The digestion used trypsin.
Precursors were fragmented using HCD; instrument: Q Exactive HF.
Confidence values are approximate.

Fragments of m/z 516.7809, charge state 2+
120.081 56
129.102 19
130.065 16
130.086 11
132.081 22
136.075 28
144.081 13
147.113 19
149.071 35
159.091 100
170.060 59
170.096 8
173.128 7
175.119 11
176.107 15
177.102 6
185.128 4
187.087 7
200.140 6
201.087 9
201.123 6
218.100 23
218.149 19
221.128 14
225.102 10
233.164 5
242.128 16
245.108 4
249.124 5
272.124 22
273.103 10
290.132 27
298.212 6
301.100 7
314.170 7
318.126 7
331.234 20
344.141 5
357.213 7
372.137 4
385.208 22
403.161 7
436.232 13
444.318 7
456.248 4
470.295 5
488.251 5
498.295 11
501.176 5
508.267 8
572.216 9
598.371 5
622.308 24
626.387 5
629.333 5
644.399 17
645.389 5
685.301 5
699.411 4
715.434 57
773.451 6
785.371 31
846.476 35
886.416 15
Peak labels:
- y1, 147.113
- y2, 218.149
- y3, 331.234
- y4, 444.318
- y6, 644.399
- y7, 715.434
- y8, 846.476
- b2, 318.126
- y1-H2O, 129.102
- y1-NH3, 130.086
- y2-H2O, 200.140
- y2-NH3, 201.123
- y6-H2O, 626.387
- a2, 290.132
- p-NH3^2+, 508.267
- int(AEA), 272.124
- int(ALL), 298.212
- int(EAL), 314.170
- int(AEAL), 385.208
- int(MAEA), 403.161
- imm W, 159.091
Peptide candidates:
* WMAEALLAK (prob. 0.99)
PTMs: none
Mass error: -0.1 ppm
Explained intensity: 43%
Bond coverage: 7 of 8
Observed mass: 1031.547 Da
Stretches of unproven order: E4-A5